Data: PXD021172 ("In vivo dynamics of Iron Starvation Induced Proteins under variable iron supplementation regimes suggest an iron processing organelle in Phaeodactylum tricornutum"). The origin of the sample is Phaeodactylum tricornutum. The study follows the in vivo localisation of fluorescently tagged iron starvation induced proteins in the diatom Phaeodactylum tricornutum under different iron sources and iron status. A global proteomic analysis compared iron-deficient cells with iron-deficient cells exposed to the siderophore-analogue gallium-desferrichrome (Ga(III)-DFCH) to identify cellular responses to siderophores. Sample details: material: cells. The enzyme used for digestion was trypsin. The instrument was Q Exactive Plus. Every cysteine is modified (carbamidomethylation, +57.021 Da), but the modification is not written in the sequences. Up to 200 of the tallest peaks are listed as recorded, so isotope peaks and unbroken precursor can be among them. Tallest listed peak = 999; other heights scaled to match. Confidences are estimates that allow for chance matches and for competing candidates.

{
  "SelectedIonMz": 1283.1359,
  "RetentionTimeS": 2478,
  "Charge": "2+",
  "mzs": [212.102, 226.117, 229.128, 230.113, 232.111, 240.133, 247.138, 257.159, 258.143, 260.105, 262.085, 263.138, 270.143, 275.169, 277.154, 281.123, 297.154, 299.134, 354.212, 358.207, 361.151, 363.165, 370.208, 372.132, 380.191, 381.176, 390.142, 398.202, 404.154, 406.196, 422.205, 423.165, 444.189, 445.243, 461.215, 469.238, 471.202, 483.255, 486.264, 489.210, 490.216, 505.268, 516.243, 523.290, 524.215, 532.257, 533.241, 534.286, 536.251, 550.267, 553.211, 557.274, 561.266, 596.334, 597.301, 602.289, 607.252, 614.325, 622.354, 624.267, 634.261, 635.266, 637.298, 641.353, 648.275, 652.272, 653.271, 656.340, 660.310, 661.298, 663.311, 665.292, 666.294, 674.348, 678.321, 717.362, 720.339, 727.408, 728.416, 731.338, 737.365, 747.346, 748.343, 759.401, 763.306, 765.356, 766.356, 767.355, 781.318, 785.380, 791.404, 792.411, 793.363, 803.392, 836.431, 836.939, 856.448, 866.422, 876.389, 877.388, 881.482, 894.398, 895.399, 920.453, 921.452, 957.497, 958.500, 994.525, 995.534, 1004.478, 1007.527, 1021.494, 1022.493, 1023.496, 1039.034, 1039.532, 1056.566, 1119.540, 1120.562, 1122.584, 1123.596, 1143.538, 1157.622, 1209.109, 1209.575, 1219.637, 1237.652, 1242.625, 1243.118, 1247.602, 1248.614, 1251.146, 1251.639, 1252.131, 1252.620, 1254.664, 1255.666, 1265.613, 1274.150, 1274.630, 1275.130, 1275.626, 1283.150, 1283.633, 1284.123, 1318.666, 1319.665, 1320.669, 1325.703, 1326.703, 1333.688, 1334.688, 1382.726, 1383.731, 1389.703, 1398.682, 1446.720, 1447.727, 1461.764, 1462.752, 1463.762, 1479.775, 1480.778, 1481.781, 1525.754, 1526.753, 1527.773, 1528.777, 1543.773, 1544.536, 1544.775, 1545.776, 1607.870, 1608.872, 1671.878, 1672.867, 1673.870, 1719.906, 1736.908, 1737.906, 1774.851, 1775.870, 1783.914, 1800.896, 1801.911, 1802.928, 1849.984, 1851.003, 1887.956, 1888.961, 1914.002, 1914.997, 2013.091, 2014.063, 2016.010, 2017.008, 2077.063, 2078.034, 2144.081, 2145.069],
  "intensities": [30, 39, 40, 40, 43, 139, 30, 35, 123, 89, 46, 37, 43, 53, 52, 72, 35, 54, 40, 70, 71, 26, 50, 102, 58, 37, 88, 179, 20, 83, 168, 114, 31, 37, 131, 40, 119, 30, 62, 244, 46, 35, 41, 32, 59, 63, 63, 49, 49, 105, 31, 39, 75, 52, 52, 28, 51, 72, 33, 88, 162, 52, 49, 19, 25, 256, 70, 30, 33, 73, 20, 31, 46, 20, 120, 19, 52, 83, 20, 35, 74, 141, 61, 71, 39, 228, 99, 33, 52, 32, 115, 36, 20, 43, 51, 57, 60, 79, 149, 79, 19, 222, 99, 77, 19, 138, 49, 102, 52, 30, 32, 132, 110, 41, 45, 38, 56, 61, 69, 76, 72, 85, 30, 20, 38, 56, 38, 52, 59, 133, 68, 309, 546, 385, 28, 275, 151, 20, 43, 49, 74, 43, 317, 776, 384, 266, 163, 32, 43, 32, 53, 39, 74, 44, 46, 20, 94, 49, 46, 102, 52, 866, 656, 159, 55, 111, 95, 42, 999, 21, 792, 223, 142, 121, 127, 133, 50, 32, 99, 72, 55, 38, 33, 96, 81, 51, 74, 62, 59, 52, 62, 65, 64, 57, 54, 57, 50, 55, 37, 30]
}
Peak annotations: 275.169 = y_2, 422.205 = y_3, 550.267 = y_4, 678.321 = y_5, 791.404 = y_6, 920.453 = y_7, 1021.494 = y_8, 1120.562 = y_9, 1318.666 = y_11, 1389.703 = y_12, 1446.720 = y_13, 1543.773 = y_14, 1671.878 = y_15, 836.431 = y_15²⁺, 1800.896 = y_16, 1914.002 = y_17, 957.497 = y_17²⁺, 2077.063 = y_18, 1039.034 = y_18²⁺, 230.113 = b_3, 390.142 = b_4, 489.210 = b_5, 652.272 = b_6, 765.356 = b_7, 894.398 = b_8, 1119.540 = b_10, 1247.602 = b_12, 1774.851 = b_17, 1887.956 = b_18, 2016.010 = b_19, 2144.081 = b_20, 257.159 = y_2-H2O, 258.143 = y_2-NH3, 358.207 = y_3-CH4SO, 486.264 = y_4-CH4SO, 533.241 = y_4-NH3, 614.325 = y_5-CH4SO, 661.298 = y_5-NH3, 727.408 = y_6-CH4SO, 856.448 = y_7-CH4SO, 1056.566 = y_9-CH4SO, 1254.664 = y_11-CH4SO, 1325.703 = y_12-CH4SO, 1382.726 = y_13-CH4SO, 1479.775 = y_14-CH4SO, 1525.754 = y_14-H2O, 1607.870 = y_15-CH4SO, 1736.908 = y_16-CH4SO, 1783.914 = y_16-NH3, 1849.984 = y_17-CH4SO, 212.102 = b_3-H2O, 372.132 = b_4-H2O, 471.202 = b_5-H2O, 634.261 = b_6-H2O, 747.346 = b_7-H2O, 876.389 = b_8-H2O, 1004.478 = b_9-H2O, 1526.753 = b_15-H2O, 461.215 = a_5, 737.365 = a_7, 1274.150 = parent-H2O²⁺, 1274.630 = parent-NH3²⁺, 226.117 = int. PGA, 232.111 = int. CV-CO, 260.105 = int. CV, 262.085 = int. TC, 263.138 = int. VY, 270.143 = int. APT, 277.154 = int. YL, 354.212 = int. KPGA, 361.151 = int. TCV, 370.208 = int. LQQ, 406.196 = int. YLE, 423.165 = int. CVY, 524.215 = int. TCVY, 534.286 = int. YLEK, 536.251 = int. CVYL, 490.216 = b_5 isotope, 635.266 = b_6-H2O isotope, 653.271 = b_6 isotope, 728.416 = y_6-CH4SO isotope, 748.343 = b_7-H2O isotope, 766.356 = b_7 isotope, 767.355 = b_7 2nd isotope, 792.411 = y_6 isotope, 836.939 = y_15²⁺ isotope, 877.388 = b_8-H2O isotope, 895.399 = b_8 isotope, 921.452 = y_7 isotope, 1022.493 = y_8 isotope, 1023.496 = y_8 2nd isotope, 1039.532 = y_18²⁺ isotope, 1248.614 = b_12 isotope, 1255.666 = y_11-CH4SO isotope, 1275.130 = parent-NH3²⁺ isotope, 1275.626 = parent-NH3²⁺ 2nd isotope, 1319.665 = y_11 isotope, 1320.669 = y_11 2nd isotope, 1326.703 = y_12-CH4SO isotope, 1383.731 = y_13-CH4SO isotope, 1447.727 = y_13 isotope, 1480.778 = y_14-CH4SO isotope, 1481.781 = y_14-CH4SO 2nd isotope, 1544.775 = y_14 isotope, 1545.776 = y_14 2nd isotope, 1608.872 = y_15-CH4SO isotope, 1672.867 = y_15 isotope, 1673.870 = y_15 2nd isotope, 1737.906 = y_16-CH4SO isotope, 1801.911 = y_16 isotope, 1802.928 = y_16 2nd isotope, 1851.003 = y_17-CH4SO isotope, 1888.961 = b_18 isotope, 1914.997 = y_17 isotope, 2017.008 = b_19 isotope, 2145.069 = b_20 isotope
Interpretation: GATCVYLEKPGAPTVTELQQM(+15.99)QK
Est. probability: 0.99
Elemental formula: C110H181N29O37S2
Monoisotopic mass: 2564.2615 Da
Precursor mass error: -1.6 ppm
Explained intensity: 67%
Backbone bonds with an ion: 18 of 22
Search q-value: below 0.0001
Protein's organism: Phaeodactylum tricornutum
Residues the ladder does not order: G1-T3, P13-T14, Q22-K23